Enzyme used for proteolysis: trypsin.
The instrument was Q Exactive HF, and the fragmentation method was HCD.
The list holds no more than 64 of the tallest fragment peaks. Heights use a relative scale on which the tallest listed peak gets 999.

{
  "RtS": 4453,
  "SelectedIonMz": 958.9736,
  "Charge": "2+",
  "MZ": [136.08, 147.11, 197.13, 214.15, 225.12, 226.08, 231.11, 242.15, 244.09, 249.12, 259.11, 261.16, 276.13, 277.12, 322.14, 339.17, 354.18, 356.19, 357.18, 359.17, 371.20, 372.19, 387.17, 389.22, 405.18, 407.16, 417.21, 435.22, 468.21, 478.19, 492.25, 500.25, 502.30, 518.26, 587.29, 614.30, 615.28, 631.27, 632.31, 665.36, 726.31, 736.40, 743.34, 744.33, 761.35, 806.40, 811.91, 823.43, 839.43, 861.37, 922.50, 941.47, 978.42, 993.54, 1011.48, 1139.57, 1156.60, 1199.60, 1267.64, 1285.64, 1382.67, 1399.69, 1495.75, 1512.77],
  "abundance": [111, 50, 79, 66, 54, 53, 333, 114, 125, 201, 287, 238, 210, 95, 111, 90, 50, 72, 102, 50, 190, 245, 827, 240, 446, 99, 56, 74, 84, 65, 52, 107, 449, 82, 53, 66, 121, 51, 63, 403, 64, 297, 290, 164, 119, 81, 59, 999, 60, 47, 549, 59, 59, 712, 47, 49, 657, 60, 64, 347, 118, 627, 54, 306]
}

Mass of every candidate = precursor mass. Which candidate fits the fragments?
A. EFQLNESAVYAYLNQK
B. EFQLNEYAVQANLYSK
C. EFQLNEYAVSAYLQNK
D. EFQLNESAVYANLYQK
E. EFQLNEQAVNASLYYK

C = EFQLNEYAVSAYLQNK. b and y ions that find a matching peak: 14 for A, 13 for B, 18 for C, 12 for D and 10 for E.

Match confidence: 99%
Assigned peaks: 147.11 is y_1+ | 261.16 is y_2+ | 389.22 is y_3+ | 502.30 is y_4+ | 665.36 is y_5+ | 736.40 is y_6+ | 823.43 is y_7+ | 922.50 is y_8+ | 993.54 is y_9+ | 1156.60 is y_10+ | 1285.64 is y_11+ | 1399.69 is y_12+ | 1512.77 is y_13+ | 277.12 is b_2+ | 405.18 is b_3+ | 518.26 is b_4+ | 632.31 is b_5+ | 761.35 is b_6+ | 371.20 is y_3-H2O+ | 372.19 is y_3-NH3+ | 806.40 is y_7-NH3+ | 1139.57 is y_10-NH3+ | 1267.64 is y_11-H2O+ | 1382.67 is y_12-NH3+ | 1495.75 is y_13-NH3+ | 811.91 is y_14-H2O++ | 259.11 is b_2-H2O+ | 387.17 is b_3-H2O+ | 500.25 is b_4-H2O+ | 614.30 is b_5-H2O+ | 615.28 is b_5-NH3+ | 743.34 is b_6-H2O+ | 744.33 is b_6-NH3+ | 978.42 is b_8-NH3+ | 249.12 is a_2+ | 214.15 is internal QL-CO | 226.08 is internal NE-H2O | 242.15 is internal QL | 244.09 is internal NE | 276.13 is internal FQ | 322.14 is internal SAY | 339.17 is internal LNE-H2O | 356.19 is internal QLN | 357.18 is internal LNE | 407.16 is internal NEY | 435.22 is internal SAYL | 478.19 is internal NEYA | 136.08 is Y immonium